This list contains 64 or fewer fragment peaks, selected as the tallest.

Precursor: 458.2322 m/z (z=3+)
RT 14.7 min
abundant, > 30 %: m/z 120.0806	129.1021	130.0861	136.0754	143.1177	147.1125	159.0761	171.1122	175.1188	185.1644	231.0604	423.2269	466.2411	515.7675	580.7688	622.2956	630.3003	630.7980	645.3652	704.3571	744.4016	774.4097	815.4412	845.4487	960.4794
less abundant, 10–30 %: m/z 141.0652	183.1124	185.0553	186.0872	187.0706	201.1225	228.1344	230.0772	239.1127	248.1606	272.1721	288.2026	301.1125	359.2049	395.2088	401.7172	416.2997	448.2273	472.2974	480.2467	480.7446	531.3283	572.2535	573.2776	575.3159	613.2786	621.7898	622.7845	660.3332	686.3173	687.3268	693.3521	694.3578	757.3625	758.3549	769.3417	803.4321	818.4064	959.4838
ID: LNDANAENDRLK (99%)
Elemental formula: C55H93N19O22 | Calculated mass: 1371.6743 Da | Precursor error: +0.4 ppm | Explained intensity: 39% | Bonds covered: 10 of 11 | Measured neutral mass: 1371.675 Da
Peaks accounted for: 129.1021 is y1-H2O, 630.7980 is y11²⁺+i, 630.3003 is y11²⁺, 774.4097 is y6, 147.1125 is y1, 845.4487 is y7, 645.3652 is y5, 622.2956 is y11-NH3²⁺+i, 130.0861 is y1-NH3, 515.7675 is y9²⁺, 960.4794 is y8+i, 423.2269 is y7²⁺, 621.7898 is y11-NH3²⁺, 959.4838 is y8, 573.2776 is y10²⁺, 480.2467 is y8²⁺, 416.2997 is y3, 228.1344 is b2, 531.3283 is y4, 301.1125 is int NDA

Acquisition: The proteins were cleaved with trypsin. Fragmentation was carried out by HCD, with Q Exactive HF as the instrument.